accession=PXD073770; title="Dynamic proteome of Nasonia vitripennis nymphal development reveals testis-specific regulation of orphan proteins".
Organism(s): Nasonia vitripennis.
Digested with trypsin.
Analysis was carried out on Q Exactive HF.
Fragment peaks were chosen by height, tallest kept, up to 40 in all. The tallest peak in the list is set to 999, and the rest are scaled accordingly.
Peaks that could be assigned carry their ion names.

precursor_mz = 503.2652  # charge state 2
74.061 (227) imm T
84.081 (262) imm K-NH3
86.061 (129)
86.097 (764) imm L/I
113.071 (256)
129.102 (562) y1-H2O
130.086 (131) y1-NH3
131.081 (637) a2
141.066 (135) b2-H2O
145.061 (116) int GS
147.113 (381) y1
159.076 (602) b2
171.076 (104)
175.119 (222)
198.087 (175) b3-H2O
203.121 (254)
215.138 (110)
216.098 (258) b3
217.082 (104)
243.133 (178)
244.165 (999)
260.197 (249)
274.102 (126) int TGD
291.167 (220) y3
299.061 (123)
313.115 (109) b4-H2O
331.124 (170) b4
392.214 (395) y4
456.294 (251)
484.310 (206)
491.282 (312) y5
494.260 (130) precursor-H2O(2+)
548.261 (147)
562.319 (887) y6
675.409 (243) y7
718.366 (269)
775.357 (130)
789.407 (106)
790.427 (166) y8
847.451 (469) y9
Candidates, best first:
1) GTGDIAVTGSK (very strong, 99%)
Modified residues: none
Bond coverage: 8 of 10
Taxon: Nasonia vitripennis